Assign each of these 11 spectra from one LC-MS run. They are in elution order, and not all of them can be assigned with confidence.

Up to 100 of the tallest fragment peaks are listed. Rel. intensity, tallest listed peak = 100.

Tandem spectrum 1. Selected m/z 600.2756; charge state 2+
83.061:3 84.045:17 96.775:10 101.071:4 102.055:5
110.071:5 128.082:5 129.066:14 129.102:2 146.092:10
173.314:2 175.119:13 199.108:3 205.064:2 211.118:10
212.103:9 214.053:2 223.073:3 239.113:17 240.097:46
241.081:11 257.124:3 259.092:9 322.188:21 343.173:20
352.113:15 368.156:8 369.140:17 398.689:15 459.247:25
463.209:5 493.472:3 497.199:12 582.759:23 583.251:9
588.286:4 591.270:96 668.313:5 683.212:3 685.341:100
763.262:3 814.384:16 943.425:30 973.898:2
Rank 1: QQEEPEHFR
Probability correct: 99%
Taxon: Escherichia coli
Peak annotations: 84.045 (E-H2O immonium), 101.071 (a1), 102.055 (E immonium), 110.071 (H immonium), 175.119 (y1), 239.113 (b2-H2O), 240.097 (b2-NH3), 241.081 (EE-H2O internal), 257.124 (b2), 259.092 (EE internal), 322.188 (y2), 343.173 (y5++), 368.156 (b3-H2O), 369.140 (b3-NH3), 398.689 (y6-H2O++), 459.247 (y3), 463.209 (y7-H2O++), 497.199 (b4-H2O), 588.286 (y4), 591.270 (precursor-H2O++), 668.313 (y5-NH3), 685.341 (y5), 814.384 (y6), 943.425 (y7)

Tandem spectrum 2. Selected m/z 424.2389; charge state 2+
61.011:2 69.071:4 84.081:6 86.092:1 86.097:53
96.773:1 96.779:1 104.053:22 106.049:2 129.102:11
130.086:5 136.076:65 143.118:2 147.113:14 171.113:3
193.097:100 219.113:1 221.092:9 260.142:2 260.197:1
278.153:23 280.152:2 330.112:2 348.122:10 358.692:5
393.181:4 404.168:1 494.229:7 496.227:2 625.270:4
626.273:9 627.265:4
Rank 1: IGTGC(cam)VIK
Probability correct: 90%
Taxon: Escherichia coli
Peak annotations: 84.081 (K-NH3 immonium), 86.097 (L/I immonium), 129.102 (y1-H2O), 130.086 (y1-NH3), 143.118 (a2), 147.113 (y1), 171.113 (b2), 260.197 (y2), 280.152 (y5-NH3++), 358.692 (y7-H2O++)

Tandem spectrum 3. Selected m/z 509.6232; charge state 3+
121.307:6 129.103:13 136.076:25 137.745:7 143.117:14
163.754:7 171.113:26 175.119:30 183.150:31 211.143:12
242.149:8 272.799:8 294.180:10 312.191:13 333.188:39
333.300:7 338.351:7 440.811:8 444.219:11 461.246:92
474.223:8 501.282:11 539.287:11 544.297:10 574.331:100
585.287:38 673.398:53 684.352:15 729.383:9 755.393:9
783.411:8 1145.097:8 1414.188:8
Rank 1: VAPITTGDVVLQSAR
Probability correct: 99%
Taxon: Escherichia coli
Peak annotations: 143.117 (a2), 171.113 (b2), 175.119 (y1), 183.150 (PI-CO internal), 211.143 (PI internal), 242.149 (LQ internal), 294.180 (PIT-H2O internal), 312.191 (PIT internal), 333.188 (y3), 444.219 (y4-NH3), 461.246 (y4), 574.331 (y5), 585.287 (PITTGD internal), 673.398 (y6), 755.393 (b8)

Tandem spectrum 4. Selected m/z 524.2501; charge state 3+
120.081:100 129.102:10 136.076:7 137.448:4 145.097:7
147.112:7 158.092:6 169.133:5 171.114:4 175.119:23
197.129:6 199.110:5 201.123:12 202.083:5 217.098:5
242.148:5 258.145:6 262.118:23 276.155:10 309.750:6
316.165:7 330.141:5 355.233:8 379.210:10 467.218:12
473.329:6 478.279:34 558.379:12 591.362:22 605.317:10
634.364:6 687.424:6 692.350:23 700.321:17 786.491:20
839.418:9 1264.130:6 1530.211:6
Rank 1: SNQMTGLFSTIDEK
Probability correct: 99%
Peak annotations: 120.081 (F immonium), 129.102 (y1-H2O), 147.112 (y1), 202.083 (b2), 258.145 (y2-H2O), 276.155 (y2), 330.141 (b3), 605.317 (y5), 692.350 (y6), 839.418 (y7)

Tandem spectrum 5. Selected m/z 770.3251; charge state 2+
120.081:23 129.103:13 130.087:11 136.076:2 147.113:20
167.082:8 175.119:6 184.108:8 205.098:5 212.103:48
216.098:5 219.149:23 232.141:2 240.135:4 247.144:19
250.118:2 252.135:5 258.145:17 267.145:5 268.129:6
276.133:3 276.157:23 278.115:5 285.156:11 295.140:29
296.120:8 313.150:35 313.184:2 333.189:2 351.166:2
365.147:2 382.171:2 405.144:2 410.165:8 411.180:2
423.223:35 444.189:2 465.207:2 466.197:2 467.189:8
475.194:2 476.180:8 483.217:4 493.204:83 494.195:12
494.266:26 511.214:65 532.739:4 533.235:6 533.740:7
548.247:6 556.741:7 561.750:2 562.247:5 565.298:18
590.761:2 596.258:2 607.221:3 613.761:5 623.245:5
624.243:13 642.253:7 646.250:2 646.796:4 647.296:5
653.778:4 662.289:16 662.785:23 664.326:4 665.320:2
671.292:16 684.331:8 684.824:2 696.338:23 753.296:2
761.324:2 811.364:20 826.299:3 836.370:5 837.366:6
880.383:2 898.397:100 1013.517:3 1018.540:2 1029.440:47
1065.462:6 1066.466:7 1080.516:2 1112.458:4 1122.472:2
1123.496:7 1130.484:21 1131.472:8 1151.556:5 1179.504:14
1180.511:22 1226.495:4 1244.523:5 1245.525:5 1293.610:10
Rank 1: (pyro)-QSPNTMSDMAAFEK
Probability correct: 99%
Taxon: Escherichia coli
Peak annotations: 120.081 (F immonium), 129.103 (y1-H2O), 130.087 (y1-NH3), 147.113 (y1), 184.108 (PN-CO internal), 212.103 (PN internal), 216.098 (NT internal), 258.145 (y2-H2O), 268.129 (a3), 276.157 (y2), 278.115 (b3-H2O), 295.140 (PNT-H2O internal), 296.120 (b3), 313.150 (PNT internal), 382.171 (a4), 405.144 (SDMA internal), 410.165 (b4), 423.223 (y3), 444.189 (PNTM internal), 483.217 (a5), 493.204 (b5-H2O), 494.266 (y4), 511.214 (b5), 556.741 (y10-H2O++), 565.298 (y5), 613.761 (y11-H2O++), 624.243 (b6-H2O), 642.253 (b6), 646.250 (PNTMSD internal), 662.289 (y12-H2O++), 662.785 (y12-NH3++), 671.292 (y12++), 696.338 (y6), 761.324 (precursor-H2O++), 811.364 (y7), 826.299 (b8-H2O), 880.383 (y8-H2O), 898.397 (y8), 1029.440 (y9), 1130.484 (y10), 1244.523 (y11), 1245.525 (y11 13C)

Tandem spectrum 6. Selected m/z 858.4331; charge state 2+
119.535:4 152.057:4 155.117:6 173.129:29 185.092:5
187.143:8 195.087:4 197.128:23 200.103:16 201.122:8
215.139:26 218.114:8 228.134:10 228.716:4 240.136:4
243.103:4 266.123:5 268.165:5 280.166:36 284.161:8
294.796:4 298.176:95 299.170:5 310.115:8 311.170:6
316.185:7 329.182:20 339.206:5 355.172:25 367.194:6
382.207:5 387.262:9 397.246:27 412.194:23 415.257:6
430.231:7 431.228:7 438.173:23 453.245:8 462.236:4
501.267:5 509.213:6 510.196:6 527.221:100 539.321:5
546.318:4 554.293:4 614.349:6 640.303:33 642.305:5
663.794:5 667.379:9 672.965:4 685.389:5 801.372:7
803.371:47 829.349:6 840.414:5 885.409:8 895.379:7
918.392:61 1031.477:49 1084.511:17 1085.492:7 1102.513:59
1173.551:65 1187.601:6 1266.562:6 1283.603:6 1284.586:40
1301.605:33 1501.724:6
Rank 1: TLQSLFTIEYM(ox)EPK
Probability correct: 45%
Peak annotations: 187.143 (a2), 197.128 (b2-H2O), 215.139 (b2), 430.231 (b4), 1173.551 (y9), 1501.724 (y12)

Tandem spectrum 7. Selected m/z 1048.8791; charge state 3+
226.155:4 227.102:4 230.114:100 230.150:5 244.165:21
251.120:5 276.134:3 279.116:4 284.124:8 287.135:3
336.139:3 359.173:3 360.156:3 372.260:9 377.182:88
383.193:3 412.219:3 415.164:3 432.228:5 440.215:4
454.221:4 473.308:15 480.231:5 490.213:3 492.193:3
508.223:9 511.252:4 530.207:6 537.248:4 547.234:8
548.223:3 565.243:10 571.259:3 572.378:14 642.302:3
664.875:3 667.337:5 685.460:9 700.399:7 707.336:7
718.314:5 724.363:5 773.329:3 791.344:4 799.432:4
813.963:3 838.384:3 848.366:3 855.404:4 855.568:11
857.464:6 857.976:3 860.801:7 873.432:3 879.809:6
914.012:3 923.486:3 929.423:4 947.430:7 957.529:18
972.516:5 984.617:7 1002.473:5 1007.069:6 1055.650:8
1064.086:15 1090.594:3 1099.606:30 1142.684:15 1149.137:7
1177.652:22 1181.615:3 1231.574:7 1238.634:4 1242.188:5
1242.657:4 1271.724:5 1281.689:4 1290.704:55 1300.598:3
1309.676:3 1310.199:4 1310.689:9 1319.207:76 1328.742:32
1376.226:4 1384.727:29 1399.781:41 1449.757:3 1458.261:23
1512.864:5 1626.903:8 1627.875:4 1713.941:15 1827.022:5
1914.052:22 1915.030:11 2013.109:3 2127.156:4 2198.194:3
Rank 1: TQFMGPEGVANVSLSNIAGESAEGLLVTKPK
Probability correct: 99%
Peak annotations: 226.155 (y2-H2O), 227.102 (PE internal), 230.114 (b2), 230.150 (TK internal), 244.165 (y2), 251.120 (FM-CO internal), 276.134 (QF internal), 279.116 (FM internal), 284.124 (GPE internal), 336.139 (FMG internal), 359.173 (b3-H2O), 360.156 (b3-NH3), 372.260 (y3), 377.182 (b3), 383.193 (PEGV internal), 415.164 (MGPE internal), 473.308 (y4), 480.231 (a4), 490.213 (b4-H2O), 508.223 (b4), 537.248 (a5), 547.234 (b5-H2O), 548.223 (b5-NH3), 565.243 (b5), 572.378 (y5), 664.875 (y13++), 685.460 (y6), 700.399 (y14++), 773.329 (b7-H2O), 791.344 (b7), 813.963 (y16++), 848.366 (b8), 855.568 (y8), 857.464 (y17++), 914.012 (y18++), 923.486 (y28+++), 929.423 (b9-H2O), 947.430 (b9), 957.529 (y19++), 972.516 (y29+++), 984.617 (y9), 1007.069 (y20++), 1055.650 (y10), 1064.086 (y21++), 1090.594 (y22-H2O++), 1099.606 (y22++), 1142.684 (y11), 1149.137 (y23++), 1177.652 (y24++), 1231.574 (b12), 1271.724 (y12), 1281.689 (y26-H2O++), 1290.704 (y26++), 1300.598 (b13-H2O), 1310.199 (y27-H2O++), 1310.689 (y27-NH3++), 1319.207 (y27++), 1328.742 (y13), 1376.226 (y28-NH3++), 1384.727 (y28++), 1399.781 (y14), 1449.757 (y29-NH3++), 1458.261 (y29++), 1512.864 (y15), 1626.903 (y16), 1713.941 (y17), 1827.022 (y18), 1914.052 (y19), 2013.109 (y20), 2127.156 (y21), 2198.194 (y22)

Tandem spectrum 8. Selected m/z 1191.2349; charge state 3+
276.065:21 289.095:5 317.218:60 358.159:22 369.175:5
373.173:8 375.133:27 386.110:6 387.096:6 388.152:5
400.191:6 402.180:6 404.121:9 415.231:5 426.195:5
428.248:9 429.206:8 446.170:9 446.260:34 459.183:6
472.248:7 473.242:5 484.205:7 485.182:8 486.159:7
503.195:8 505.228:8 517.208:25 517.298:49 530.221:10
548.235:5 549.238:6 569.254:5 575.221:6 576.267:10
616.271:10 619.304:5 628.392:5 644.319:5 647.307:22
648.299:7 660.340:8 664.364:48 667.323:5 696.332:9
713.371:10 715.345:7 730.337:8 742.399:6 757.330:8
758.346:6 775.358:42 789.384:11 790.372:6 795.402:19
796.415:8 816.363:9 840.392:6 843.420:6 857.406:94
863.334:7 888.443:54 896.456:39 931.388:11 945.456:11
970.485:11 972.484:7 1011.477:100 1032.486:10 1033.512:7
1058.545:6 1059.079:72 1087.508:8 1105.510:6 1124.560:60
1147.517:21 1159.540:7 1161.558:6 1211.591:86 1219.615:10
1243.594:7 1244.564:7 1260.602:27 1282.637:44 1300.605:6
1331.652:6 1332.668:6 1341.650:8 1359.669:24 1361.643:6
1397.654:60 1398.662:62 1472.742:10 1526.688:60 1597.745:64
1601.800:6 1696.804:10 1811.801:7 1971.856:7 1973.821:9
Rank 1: VEEFAAQLGSDIVLQC(cam)DVAEDASIDTMFAELGK
Probability correct: 99%
Taxon: Escherichia coli
Peak annotations: 276.065 (C(cam)D internal), 289.095 (QC(cam) internal), 317.218 (y3), 358.159 (b3), 373.173 (LGSD internal), 375.133 (C(cam)DV internal), 402.180 (LQC(cam) internal), 404.121 (QC(cam)D internal), 428.248 (y4-H2O), 446.170 (C(cam)DVA internal), 446.260 (y4), 505.228 (b4), 517.208 (LQC(cam)D internal), 517.298 (y5), 576.267 (b5), 619.304 (a6), 647.307 (b6), 664.364 (y6), 758.346 (b7-NH3), 775.358 (b7), 790.372 (y15-H2O++), 795.402 (y7), 840.392 (y16-NH3++), 888.443 (b8), 896.456 (y8), 945.456 (b9), 1011.477 (y9), 1032.486 (b10), 1124.560 (y10), 1147.517 (b11), 1211.591 (y11), 1243.594 (b12-NH3), 1260.602 (b12), 1282.637 (y12), 1341.650 (b13-H2O), 1359.669 (b13), 1397.654 (y13), 1398.662 (y13 13C), 1472.742 (b14), 1526.688 (y14), 1597.745 (y15), 1696.804 (y16), 1811.801 (y17), 1971.856 (y18)

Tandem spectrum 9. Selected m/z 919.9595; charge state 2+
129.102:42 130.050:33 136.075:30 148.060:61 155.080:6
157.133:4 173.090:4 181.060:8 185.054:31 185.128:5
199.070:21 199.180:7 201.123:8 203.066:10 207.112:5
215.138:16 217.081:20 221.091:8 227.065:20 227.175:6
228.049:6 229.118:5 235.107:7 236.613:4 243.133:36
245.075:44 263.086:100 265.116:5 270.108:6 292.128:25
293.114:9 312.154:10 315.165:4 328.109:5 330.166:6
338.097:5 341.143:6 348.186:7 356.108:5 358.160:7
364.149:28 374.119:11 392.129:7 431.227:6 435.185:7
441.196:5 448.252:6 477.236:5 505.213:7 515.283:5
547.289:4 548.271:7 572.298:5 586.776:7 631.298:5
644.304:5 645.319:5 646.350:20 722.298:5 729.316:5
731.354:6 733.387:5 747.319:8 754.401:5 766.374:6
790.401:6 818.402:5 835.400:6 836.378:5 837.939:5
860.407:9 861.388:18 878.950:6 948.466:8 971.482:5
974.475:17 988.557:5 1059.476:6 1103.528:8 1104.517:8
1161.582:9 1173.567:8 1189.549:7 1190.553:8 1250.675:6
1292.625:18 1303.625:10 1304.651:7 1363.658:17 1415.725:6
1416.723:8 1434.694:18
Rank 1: GYALAAMC(cam)EILGGALSGGK
Probability correct: 90%
Peak annotations: 129.102 (y1-H2O), 136.075 (Y immonium), 221.091 (b2), 292.128 (b3), 348.186 (y4), 515.283 (y6-NH3), 547.289 (b6), 572.298 (y7-NH3), 646.350 (y8), 1161.582 (y12), 1292.625 (y13), 1363.658 (y14), 1434.694 (y15)
Probably co-isolated: IKASDESELESLLDATAYEALLEDE, charge 3, m/z 918.78; its peaks: 148.060 (y1), 263.086 (y2), 392.129 (y3), 505.213 (y4), 731.354 (b7), 1189.549 (b11), 1415.725 (b13)

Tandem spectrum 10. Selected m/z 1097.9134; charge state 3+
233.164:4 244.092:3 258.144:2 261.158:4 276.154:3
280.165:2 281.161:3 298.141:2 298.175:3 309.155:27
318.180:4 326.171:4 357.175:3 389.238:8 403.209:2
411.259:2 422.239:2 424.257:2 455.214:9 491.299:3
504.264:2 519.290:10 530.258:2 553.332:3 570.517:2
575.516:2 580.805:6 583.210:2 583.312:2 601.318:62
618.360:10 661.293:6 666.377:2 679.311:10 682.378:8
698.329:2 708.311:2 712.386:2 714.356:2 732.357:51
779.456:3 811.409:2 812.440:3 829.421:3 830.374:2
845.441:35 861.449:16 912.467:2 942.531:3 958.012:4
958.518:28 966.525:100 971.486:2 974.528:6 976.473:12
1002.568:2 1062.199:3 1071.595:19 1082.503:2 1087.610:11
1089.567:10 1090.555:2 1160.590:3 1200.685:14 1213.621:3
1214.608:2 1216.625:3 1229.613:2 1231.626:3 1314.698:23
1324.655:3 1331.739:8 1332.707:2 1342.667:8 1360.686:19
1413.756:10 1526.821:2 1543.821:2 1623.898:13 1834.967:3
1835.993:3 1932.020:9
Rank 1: FIGMTEPSIIAAEPPNPLVNELIIMPDIEK
Probability correct: 99%
Taxon: Escherichia coli
Peak annotations: 233.164 (a2), 244.092 (NE internal), 258.144 (y2-H2O), 261.158 (b2), 276.154 (y2), 280.165 (PSI-H2O internal), 298.141 (AEP internal), 298.175 (PSI internal), 309.155 (PPN internal), 318.180 (b3), 326.171 (PDI internal), 357.175 (NEL internal), 389.238 (y3), 411.259 (PSII internal), 422.239 (PNPL internal), 424.257 (NPLV internal), 455.214 (PDIE internal), 504.264 (y4), 519.290 (PPNPL internal), 553.332 (PSIIAA internal), 583.312 (y5-H2O), 601.318 (y5), 618.360 (PPNPLV internal), 661.293 (b6-H2O), 666.377 (PLVNEL internal), 679.311 (b6), 714.356 (y6-H2O), 732.357 (y6), 812.440 (y14++), 845.441 (y7), 958.012 (y17-NH3++), 958.518 (y8), 966.525 (y17++), 976.473 (b9), 1071.595 (y9), 1089.567 (b10), 1160.590 (b11), 1213.621 (b12-H2O), 1231.626 (b12), 1314.698 (y11), 1342.667 (b13-H2O), 1360.686 (b13), 1413.756 (y12), 1526.821 (y13), 1623.898 (y14), 1834.967 (y16), 1932.020 (y17)

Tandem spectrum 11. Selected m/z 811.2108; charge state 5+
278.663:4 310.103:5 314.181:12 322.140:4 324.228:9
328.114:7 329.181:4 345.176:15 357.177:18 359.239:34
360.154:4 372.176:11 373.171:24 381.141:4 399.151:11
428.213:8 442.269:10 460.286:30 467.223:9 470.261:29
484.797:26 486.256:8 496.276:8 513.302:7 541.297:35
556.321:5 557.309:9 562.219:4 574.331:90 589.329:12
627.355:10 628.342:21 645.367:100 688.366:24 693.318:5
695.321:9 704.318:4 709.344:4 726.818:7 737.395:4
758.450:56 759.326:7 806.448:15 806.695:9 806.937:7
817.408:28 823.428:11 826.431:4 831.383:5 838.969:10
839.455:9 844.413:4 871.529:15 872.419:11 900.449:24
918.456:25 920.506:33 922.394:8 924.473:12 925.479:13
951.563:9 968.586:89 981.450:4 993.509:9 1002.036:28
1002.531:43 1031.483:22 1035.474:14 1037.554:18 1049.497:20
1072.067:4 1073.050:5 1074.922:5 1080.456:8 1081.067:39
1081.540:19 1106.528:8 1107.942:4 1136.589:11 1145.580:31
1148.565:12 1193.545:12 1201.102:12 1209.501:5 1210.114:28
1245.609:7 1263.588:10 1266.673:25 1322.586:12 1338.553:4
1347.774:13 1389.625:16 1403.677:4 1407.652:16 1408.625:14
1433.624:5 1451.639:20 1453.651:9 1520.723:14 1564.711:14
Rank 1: AGVELAFETMVDSGIIEESAYYESLHELPLIANTIAR
Probability correct: 99%
Taxon: Escherichia coli
Peak annotations: 278.663 (y5-H2O++), 314.181 (y6-H2O++), 322.140 (SAY internal), 324.228 (LPL internal), 329.181 (a4), 357.177 (b4), 359.239 (y3), 372.176 (IEE internal), 373.171 (DSGI internal), 442.269 (a5), 460.286 (y4), 467.223 (ESLH internal), 470.261 (b5), 484.797 (y9++), 513.302 (a6), 541.297 (b6), 556.321 (y5-H2O), 557.309 (y5-NH3), 574.331 (y5), 627.355 (y6-H2O), 628.342 (y6-NH3), 645.367 (y6), 688.366 (b7), 758.450 (y7), 817.408 (b8), 838.969 (y15++), 871.529 (y8), 900.449 (b9-H2O), 918.456 (b9), 920.506 (y16++), 951.563 (y9-NH3), 968.586 (y9), 993.509 (y17-NH3++), 1002.036 (y17++), 1002.531 (y17++ 13C), 1031.483 (b10-H2O), 1037.554 (y18++), 1049.497 (b10), 1072.067 (y19-H2O++), 1081.067 (y19++), 1136.589 (y20-H2O++), 1145.580 (y20++), 1148.565 (b11), 1201.102 (y21-H2O++), 1210.114 (y21++), 1263.588 (b12), 1347.774 (y12), 1389.625 (b14-H2O), 1407.652 (b14), 1520.723 (b15)

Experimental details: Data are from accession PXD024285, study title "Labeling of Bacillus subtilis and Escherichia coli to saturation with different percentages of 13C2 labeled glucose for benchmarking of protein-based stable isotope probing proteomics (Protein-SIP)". The study's record names Escherichia coli and Bacillus subtilis subsp. subtilis 6051-HGW. Cell pellets lysed in SDS/DTT buffer at 95 °C, FASP tryptic digestion; 400-800 ng peptides on C18 precolumn and 50 cm PepMap C18 column, 140 min gradient, Q Exactive Plus, MS1 resolution 70,000, data-dependent MS/MS. Sample conditions: strain: K12; material: cells; medium: M9 minimal medium with glucose; treatment: glucose-2-13C labeling; dose: 0% 13C2 glucose (natural abundance). Protease used: trypsin. Note that the data were acquired on Q Exactive Plus with HCD fragmentation.